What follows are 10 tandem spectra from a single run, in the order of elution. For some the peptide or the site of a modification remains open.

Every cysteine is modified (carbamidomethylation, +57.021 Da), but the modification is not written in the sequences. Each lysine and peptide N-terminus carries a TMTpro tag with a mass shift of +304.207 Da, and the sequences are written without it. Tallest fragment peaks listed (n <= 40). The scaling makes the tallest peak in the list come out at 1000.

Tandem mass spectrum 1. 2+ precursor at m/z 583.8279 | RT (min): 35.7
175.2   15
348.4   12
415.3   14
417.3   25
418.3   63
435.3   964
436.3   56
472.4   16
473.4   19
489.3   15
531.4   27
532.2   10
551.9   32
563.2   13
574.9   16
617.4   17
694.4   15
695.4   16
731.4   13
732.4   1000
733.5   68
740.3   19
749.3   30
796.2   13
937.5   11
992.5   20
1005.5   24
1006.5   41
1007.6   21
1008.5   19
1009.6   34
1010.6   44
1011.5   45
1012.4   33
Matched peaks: {"y3": 435.3, "y6": 749.3, "b1": 418.3, "b4": 732.4, "b6": 992.5, "y3-H2O": 417.3, "y3 13C": 436.3, "b4 13C": 733.5}
Proposed peptide: LAQDPYR [high, 98%]
Precursor mass error: -0.3 ppm | Backbone bonds with an ion: 3 of 6 | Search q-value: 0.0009

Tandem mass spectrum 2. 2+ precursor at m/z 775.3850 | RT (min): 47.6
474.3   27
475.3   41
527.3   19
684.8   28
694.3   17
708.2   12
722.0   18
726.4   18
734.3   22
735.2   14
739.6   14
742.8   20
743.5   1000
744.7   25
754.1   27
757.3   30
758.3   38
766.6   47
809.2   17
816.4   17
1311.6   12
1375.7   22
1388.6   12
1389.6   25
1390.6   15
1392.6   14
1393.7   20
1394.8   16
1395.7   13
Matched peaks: {"y4": 474.3, "y6": 734.3, "b9": 1375.7, "parent-H2O++": 766.6}
Proposed peptide: M[+15.9949]NSYPYLADR [fairly high, 90%]
Precursor mass error: -0.8 ppm | Backbone bonds with an ion: 3 of 9 | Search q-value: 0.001

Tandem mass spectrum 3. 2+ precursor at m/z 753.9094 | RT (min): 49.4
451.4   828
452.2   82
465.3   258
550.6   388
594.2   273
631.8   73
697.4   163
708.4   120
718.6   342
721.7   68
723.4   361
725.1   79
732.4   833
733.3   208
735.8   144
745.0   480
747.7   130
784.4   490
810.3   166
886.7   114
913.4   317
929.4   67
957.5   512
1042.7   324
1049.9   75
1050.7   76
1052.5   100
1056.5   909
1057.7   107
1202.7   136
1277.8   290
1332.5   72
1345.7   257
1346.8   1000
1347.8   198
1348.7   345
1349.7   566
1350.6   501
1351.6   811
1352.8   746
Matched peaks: {"y1": 451.4, "y2": 550.6, "y3": 697.4, "y4": 784.4, "y5": 913.4, "y6": 1042.7, "b1": 465.3, "b2": 594.2, "b3": 723.4, "b4": 810.3, "b5": 957.5, "b6": 1056.5, "a5": 929.4, "parent-H2O++": 745.0, "y1 13C": 452.2}
Proposed peptide: CEESFVK [high, 99%]
Precursor mass error: -0.2 ppm | Backbone bonds with an ion: 6 of 6 | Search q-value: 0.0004

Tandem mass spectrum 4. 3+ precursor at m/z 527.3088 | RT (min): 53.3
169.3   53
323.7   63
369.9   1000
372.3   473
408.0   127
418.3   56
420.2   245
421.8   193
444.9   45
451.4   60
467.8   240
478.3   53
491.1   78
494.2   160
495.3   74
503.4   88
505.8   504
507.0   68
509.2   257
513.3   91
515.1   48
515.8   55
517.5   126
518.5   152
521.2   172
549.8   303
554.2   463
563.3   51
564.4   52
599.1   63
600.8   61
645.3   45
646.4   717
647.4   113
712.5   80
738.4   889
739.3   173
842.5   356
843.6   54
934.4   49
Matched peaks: {"y6": 738.4, "y6++": 369.9, "y8": 934.4, "y8++": 467.8, "b1": 418.3, "b2": 517.5, "b3": 646.4, "b4++": 372.3, "b5": 842.5, "b5++": 421.8, "y4-NH3": 509.2, "parent-H2O+++": 521.2, "b3 13C": 647.4, "y6 13C": 739.3, "b5 13C": 843.6}
Proposed peptide: LVEPVPDTHLR [fairly high, 90%]
Precursor mass error: -0.5 ppm | Backbone bonds with an ion: 5 of 10 | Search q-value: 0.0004

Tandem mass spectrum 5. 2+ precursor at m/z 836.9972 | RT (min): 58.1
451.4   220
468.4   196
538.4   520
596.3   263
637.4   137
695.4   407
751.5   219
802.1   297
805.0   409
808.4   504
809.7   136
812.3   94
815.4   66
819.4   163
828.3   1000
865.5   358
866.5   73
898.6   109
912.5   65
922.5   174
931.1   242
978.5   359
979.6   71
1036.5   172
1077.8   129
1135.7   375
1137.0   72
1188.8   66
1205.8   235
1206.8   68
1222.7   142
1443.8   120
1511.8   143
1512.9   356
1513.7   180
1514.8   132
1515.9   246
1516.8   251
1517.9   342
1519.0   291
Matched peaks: {"y1": 451.4, "y2": 538.4, "y3": 637.4, "y4": 751.5, "y5": 865.5, "y6": 978.5, "y7": 1077.8, "y8": 1205.8, "b1": 468.4, "b2": 596.3, "b3": 695.4, "b4": 808.4, "b5": 922.5, "b6": 1036.5, "b7": 1135.7, "b8": 1222.7, "y8-NH3": 1188.8, "parent-H2O++": 828.3, "y5 13C": 866.5, "y6 13C": 979.6, "y8 13C": 1206.8}
Proposed peptide: YQVINNVSK [high, 99%]
Precursor mass error: -0.4 ppm | Backbone bonds with an ion: 8 of 8 | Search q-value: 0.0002

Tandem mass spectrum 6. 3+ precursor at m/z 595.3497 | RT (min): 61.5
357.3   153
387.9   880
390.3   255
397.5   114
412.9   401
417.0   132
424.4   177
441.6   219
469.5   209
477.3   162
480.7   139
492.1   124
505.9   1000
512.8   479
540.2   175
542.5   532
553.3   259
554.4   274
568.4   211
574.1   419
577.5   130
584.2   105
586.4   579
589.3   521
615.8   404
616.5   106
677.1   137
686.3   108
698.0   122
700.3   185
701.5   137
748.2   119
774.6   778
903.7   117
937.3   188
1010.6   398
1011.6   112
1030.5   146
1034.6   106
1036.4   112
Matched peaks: {"y4": 774.6, "y4++": 387.9, "y5++": 480.7, "b3": 586.4, "b5++": 412.9, "b6": 1010.6, "b6++": 505.9, "b7++": 554.4, "b3-H2O": 568.4, "a1": 390.3, "parent-H2O+++": 589.3, "b6 13C": 1011.6}
Proposed peptide: LAPTHWPPEK [fairly high, 85%]; or another sequence or form [very low, 15%]
Precursor mass error: -0.3 ppm | Backbone bonds with an ion: 4 of 9 | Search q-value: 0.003

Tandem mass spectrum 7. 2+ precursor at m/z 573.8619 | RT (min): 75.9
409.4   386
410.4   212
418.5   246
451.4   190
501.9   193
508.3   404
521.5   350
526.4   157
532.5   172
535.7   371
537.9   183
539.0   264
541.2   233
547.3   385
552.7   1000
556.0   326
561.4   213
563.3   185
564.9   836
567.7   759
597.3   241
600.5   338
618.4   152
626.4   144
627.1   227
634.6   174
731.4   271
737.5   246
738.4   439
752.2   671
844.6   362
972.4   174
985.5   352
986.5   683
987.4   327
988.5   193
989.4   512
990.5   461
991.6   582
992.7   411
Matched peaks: {"y5": 600.5, "b1": 418.5, "b2": 547.3, "b3": 618.4, "b4": 731.4, "b5": 844.6, "b6": 972.4, "parent-H2O++": 564.9}
Proposed peptide: LEALLQR [fairly high, 90%]
Precursor mass error: -0.0 ppm | Backbone bonds with an ion: 6 of 6 | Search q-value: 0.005

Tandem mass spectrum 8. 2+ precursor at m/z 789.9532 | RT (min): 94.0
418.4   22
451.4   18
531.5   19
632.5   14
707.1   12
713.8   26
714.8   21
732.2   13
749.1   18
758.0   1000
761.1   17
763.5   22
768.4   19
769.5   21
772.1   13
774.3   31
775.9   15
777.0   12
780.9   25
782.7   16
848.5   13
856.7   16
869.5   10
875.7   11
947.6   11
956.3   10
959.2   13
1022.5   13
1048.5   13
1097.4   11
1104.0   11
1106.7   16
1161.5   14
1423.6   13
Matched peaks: {"b1": 418.4, "parent-H2O++": 780.9}
Proposed peptide: LLTGWM[+15.9949]PTAIR [fairly high, 90%]
Precursor mass error: -0.4 ppm | Backbone bonds with an ion: 1 of 10 | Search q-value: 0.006

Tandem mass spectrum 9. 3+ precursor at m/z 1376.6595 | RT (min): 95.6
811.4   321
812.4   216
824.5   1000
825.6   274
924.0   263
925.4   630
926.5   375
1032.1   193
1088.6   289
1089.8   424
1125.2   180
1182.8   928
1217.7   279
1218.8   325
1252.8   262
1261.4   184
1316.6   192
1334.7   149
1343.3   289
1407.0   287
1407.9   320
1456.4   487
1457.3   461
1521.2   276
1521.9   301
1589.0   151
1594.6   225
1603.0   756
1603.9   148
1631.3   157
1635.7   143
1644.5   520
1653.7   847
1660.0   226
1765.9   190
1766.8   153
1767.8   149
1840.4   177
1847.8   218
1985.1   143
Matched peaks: {"y4": 824.5, "y5": 925.4, "y6": 1088.6, "y7": 1217.7, "y8": 1316.6, "y12": 1765.9, "b5": 811.4, "b15++": 924.0, "b17++": 1032.1, "b22++": 1261.4, "b24++": 1407.0, "b25++": 1456.4, "b5 13C": 812.4, "y4 13C": 825.6, "y5 13C": 926.5, "y12 13C": 1766.8}
Proposed peptide: AHIANPSGASTECFVTDNADGTYQVEYTPFEK [fairly high, 90%]
Precursor mass error: -3.6 ppm | Backbone bonds with an ion: 10 of 31 | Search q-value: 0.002

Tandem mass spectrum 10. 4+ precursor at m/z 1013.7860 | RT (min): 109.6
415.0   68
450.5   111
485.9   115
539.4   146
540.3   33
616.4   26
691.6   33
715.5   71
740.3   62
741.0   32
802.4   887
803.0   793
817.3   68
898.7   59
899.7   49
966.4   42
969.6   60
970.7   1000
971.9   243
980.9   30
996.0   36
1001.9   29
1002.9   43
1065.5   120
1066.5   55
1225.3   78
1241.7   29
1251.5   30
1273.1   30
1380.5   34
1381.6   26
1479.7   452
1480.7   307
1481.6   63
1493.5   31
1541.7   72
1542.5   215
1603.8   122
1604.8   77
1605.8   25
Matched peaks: {"y5": 539.4, "y11": 1241.7, "y15": 1603.8, "y15++": 802.4, "y28++": 1493.5, "y29++": 1541.7, "b3": 616.4, "b4": 715.5, "b6++": 450.5, "b7": 970.7, "b7++": 485.9, "b21++": 1225.3, "y5 13C": 540.3, "y15 13C": 1604.8}
Proposed peptide: TPLVLAAPPPDSPPAEDVYDVPPPAPDLYDVPPGLR [low, 60%]; or another sequence or form [low, 40%]

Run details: Sample from Homo sapiens. The sample: material: cultured cells; health: pancreatic ductal adenocarcinoma (KRAS mutant); extract: total peptides (global proteome); multiplexed conditions: SCH772984 1 uM vs vehicle (DMSO), 1 h and 24 h; fraction: 16. Enzyme: trypsin. The instrument was Orbitrap Fusion Lumos, and the fragmentation method was CID. Fragment m/z values are accurate only to about 0.5.